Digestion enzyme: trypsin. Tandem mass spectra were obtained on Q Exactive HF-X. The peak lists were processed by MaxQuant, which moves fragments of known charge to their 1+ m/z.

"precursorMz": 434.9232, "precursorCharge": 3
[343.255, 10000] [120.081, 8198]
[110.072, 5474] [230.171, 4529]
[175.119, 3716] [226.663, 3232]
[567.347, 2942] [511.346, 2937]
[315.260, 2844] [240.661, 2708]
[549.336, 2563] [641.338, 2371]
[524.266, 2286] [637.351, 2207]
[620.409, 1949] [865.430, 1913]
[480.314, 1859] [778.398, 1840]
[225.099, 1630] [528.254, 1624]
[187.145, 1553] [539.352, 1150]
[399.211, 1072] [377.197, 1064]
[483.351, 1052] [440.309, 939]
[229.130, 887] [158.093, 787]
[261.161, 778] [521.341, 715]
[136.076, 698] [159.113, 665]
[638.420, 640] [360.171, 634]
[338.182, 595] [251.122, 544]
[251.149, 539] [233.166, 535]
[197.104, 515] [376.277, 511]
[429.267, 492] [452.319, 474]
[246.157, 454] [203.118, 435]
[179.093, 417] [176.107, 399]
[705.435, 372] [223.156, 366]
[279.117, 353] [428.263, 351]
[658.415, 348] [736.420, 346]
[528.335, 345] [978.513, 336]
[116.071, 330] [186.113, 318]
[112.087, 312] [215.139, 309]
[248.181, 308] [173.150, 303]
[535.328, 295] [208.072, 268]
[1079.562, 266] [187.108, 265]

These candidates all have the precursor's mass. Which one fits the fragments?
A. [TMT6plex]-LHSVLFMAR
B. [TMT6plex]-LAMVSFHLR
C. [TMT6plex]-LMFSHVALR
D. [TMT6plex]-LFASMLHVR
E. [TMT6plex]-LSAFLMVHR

The peptide is [TMT6plex]-LHSVLFMAR (A). b and y ions matched in the spectrum: 10 for A, 2 for B, 2 for C, 2 for D and 2 for E.

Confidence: confident
Interpreted peaks: 110.072 -> imm. H; 112.087 -> imm. R-NH3; 120.081 -> imm. F; 158.093 -> y1-NH3; 159.113 -> internal-SV-CO; 175.119 -> y1; 187.108 -> internal-SV; 197.104 -> internal-HS-CO; 225.099 -> internal-HS; 229.130 -> y2-NH3; 230.171 -> whole tag; 233.166 -> internal-LF-CO; 240.661 -> b2^2; 246.157 -> y2; 251.122 -> internal-FM-CO; 261.161 -> internal-LF; 279.117 -> internal-FM; 315.260 -> a1; 343.255 -> b1; 360.171 -> y3-NH3; 377.197 -> y3; 452.319 -> a2; 480.314 -> b2; 524.266 -> y4; 539.352 -> a3; 549.336 -> b3-H2O; 567.347 -> b3; 637.351 -> y5; 736.420 -> y6